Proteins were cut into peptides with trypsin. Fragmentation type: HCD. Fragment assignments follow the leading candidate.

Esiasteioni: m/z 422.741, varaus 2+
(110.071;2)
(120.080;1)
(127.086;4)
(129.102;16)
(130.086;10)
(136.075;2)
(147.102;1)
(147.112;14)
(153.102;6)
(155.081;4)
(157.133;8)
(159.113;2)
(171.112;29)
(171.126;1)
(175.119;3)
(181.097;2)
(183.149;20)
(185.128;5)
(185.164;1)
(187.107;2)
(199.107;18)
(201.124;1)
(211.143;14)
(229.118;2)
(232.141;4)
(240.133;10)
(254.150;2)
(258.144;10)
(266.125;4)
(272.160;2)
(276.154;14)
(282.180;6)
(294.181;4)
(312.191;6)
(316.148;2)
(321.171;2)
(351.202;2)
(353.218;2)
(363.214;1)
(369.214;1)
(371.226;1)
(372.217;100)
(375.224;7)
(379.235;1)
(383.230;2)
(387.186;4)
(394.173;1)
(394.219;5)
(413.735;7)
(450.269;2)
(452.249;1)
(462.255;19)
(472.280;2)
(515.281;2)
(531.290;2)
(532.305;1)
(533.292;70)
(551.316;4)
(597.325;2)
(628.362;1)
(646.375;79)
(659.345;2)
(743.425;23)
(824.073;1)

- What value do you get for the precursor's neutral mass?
  The m/z less the proton mass (1.00728), all multiplied by 2, is 843.467 Da.

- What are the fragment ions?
  147.112 -> y1 +K, 276.154 -> y2 +Q(+0.98), 375.224 -> y3 +V, 462.255 -> y4 +S, 533.292 -> y5 +A, 646.375 -> y6 +L, 743.425 -> y7 +P, 372.217 -> y7++, 199.107 -> b2 +TP, 312.191 -> b3 +L, 383.230 -> b4 +A, 129.102 -> y1-H2O, 130.086 -> y1-NH3, 515.281 -> y5-H2O, 258.144 -> y5-H2O++, 628.362 -> y6-H2O, 363.214 -> y7-H2O++, 181.097 -> b2-H2O, 294.181 -> b3-H2O, 452.249 -> b5-H2O, 551.316 -> b6-H2O, 171.112 -> a2, 413.735 -> p-H2O++, 157.133 -> LA-CO internal, 159.113 -> SV-CO internal, 183.149 -> PL-CO internal, 185.128 -> LA internal, 187.107 -> SV internal, 201.124 -> VQ(+0.98)-CO internal, 211.143 -> PL internal, 229.118 -> VQ(+0.98) internal, 254.150 -> LAS-H2O internal, 272.160 -> LAS internal, 282.180 -> PLA internal, 316.148 -> SVQ(+0.98) internal, 369.214 -> PLAS internal, 371.226 -> LASV internal, 387.186 -> ASVQ(+0.98) internal, 597.325 -> PLASVQ(+0.98) internal

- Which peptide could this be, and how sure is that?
  TPLASVQ(+0.98)K
Probability: 0.99
Close rivals: -

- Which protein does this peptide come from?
  F-box only protein 5 (FBXO5, Q9UKT4), residues 323 to 330.

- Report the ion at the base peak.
  The peak at m/z 372.217 is y7++: the last 7 residues (PLASVQK), charge 2+.

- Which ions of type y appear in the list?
  y1, y2, y3, y4, y5, y6 and y7.

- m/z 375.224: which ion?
  The peak at m/z 375.224 is the ion y3, which here means the last 3 residues (VQK), charge 1+.